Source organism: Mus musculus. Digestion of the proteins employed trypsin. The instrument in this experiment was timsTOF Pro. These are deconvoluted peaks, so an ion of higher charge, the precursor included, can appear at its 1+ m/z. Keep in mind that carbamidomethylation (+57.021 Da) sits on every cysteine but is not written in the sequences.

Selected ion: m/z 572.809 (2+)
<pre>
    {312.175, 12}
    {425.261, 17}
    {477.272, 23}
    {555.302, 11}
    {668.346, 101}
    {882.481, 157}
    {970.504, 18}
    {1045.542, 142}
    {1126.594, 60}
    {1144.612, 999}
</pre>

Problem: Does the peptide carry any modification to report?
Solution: Yes, it bears hydroxyisobutyrylation on K3.

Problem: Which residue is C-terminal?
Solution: It is arginine (R).

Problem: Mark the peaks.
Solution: 312.175 y2 | 425.261 y3 | 668.346 y5 | 882.481 y6 | 1045.542 y7 | 477.272 b3 | 970.504 b7 | 1144.612 prec

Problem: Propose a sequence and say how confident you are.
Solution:
#1 VYK(hib)NELHR, probability 0.90

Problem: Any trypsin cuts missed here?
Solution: It has none.